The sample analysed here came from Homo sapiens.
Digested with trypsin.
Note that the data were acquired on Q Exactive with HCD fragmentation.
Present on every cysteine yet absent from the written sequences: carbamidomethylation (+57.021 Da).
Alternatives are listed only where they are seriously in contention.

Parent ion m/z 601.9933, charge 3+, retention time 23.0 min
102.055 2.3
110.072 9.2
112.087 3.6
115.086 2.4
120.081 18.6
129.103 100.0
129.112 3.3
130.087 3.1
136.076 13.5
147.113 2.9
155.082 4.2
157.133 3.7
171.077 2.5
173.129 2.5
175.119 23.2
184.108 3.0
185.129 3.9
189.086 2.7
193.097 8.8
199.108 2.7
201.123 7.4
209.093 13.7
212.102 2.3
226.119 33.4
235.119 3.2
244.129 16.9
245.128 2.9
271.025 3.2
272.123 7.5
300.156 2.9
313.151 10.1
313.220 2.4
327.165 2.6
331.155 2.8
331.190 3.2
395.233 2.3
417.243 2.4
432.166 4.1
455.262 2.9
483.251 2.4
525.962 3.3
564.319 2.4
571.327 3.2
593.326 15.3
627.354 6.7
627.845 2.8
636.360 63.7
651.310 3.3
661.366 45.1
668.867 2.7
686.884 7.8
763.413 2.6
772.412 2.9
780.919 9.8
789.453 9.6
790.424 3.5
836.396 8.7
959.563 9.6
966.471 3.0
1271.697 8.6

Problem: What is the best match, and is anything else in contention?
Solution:
  DKSTTPGGTGIKPFLER (firm, 99%)

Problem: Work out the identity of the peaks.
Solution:
- 636.36: y12++
- 661.37: y5
- 226.12: b2-H2O
- 175.12: y1
- 120.08: imm. F
- 244.13: b2
- 313.15: b3-H2O
- 780.92: y15++
- 959.56: y8
- 789.45: y6
- 1271.70: y12
- 686.88: y13++
- 627.35: y12-H2O++
- 155.08: int(PG)
- 112.09: imm. R-NH3
- 129.11: imm. R
- 331.19: y5++
- 245.13: int(PF)
- 772.41: y15-NH3++
- 300.16: int(TTP)
- 627.85: y12-NH3++
- 331.16: b3
- 199.11: int(TP)
- 189.09: int(ST)
- 171.08: int(ST-H2O)
- 417.24: y3
- 564.32: y4
- 395.23: y6++
- 212.10: int(PGG)
- 102.06: imm. E

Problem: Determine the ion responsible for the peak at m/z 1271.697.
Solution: The signal at m/z 1271.697 corresponds to y12, namely the last 12 residues (PGGTGIKPFLER), charge 1+.

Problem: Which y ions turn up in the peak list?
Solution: y1, y3, y4, y5, y6, y8, y12, y13 and y15.